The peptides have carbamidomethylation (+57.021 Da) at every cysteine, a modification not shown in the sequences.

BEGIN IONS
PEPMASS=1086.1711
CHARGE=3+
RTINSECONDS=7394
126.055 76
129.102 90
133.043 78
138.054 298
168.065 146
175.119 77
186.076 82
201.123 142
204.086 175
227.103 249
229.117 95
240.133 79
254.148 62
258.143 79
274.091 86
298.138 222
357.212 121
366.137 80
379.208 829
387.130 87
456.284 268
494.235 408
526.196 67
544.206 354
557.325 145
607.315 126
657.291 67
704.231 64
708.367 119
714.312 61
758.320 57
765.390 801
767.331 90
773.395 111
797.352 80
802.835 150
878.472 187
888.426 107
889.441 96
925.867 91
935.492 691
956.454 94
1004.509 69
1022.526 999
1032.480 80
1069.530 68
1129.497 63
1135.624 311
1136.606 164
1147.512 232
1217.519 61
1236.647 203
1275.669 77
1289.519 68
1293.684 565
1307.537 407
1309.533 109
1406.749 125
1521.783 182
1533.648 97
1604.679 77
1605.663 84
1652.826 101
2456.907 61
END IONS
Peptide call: KEVVTSEDGSDCPEAMDLGTLSGIGTLDGFR (firm)
Chemical formula: C135H218N36O53S2 | Theoretical neutral mass: 3255.4911 Da | Error: +0.1 ppm | Backbone bonds with an ion: 25 of 30 | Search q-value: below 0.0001 | Source protein: Fibrinogen alpha chain (FGA, P02671) | Neutral mass: 3255.491 Da
Peak labels:
| m/z | ion |
|---|---|
| 133.043 | C(cam) immonium |
| 175.119 | y1 |
| 201.123 | internal VT |
| 227.103 | internal PE |
| 229.117 | internal EV |
| 240.133 | b2-H2O |
| 258.143 | b2 |
| 298.138 | internal PEA |
| 357.212 | b3 |
| 379.208 | y3 |
| 387.130 | internal CPE |
| 456.284 | b4 |
| 494.235 | y4 |
| 544.206 | internal PEAMD |
| 557.325 | b5 |
| 607.315 | y5 |
| 657.291 | internal PEAMDL |
| 708.367 | y6 |
| 758.320 | b14-H2O 2+ |
| 765.390 | y7 |
| 767.331 | b14 2+ |
| 773.395 | b7 |
| 802.835 | b15 2+ |
| 878.472 | y8 |
| 888.426 | b8 |
| 925.867 | b17 2+ |
| 935.492 | y9 |
| 1004.509 | y10-H2O |
| 1022.526 | y10 |
| 1032.480 | b10 |
| 1129.497 | b11-H2O |
| 1135.624 | y11 |
| 1147.512 | b11 |
| 1236.647 | y12 |
| 1275.669 | y13-H2O |
| 1289.519 | b12-H2O |
| 1293.684 | y13 |
| 1307.537 | b12 |
| 1406.749 | y14 |
| 1521.783 | y15 |
| 1533.648 | b14 |
| 1604.679 | b15 |
| 1652.826 | y16 |

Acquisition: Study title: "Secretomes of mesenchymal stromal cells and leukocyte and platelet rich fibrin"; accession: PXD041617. The sample was sourced from Homo sapiens. Peptides were produced with trypsin as the protease. For these measurements the instrument was LTQ Orbitrap Elite and fragmentation was done by HCD.